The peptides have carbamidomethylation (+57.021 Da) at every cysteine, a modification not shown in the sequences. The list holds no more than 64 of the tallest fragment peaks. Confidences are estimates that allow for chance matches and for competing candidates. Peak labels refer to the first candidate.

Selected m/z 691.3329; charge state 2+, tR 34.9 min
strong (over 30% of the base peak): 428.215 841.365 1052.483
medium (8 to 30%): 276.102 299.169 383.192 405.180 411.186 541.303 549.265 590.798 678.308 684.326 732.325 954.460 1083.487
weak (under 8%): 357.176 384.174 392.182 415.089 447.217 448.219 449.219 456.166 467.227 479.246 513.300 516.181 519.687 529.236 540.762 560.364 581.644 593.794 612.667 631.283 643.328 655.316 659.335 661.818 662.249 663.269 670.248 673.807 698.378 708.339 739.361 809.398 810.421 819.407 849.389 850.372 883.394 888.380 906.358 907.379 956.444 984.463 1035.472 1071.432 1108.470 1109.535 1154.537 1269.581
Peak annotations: y4 (448.219), y5 (549.265), y6 (678.308), y7 (841.365), y8 (954.460), y9 (1083.487), y10 (1154.537), b3 (299.169), b4 (428.215), b5 (541.303), b4-NH3 (411.186)
Proposed sequence: LNAEIYETDASR
Match probability: 50%
Also possible: INAEIYETDASR (50%)
Neutral mass: 1380.651 Da

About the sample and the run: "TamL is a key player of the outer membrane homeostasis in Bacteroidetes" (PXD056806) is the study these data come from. The sample was prepared from Flavobacterium johnsoniae. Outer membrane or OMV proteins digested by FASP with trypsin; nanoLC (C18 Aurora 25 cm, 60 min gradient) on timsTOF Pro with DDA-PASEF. Sample conditions: medium: CYE medium. Protein cleavage by trypsin. Recorded on timsTOF Pro.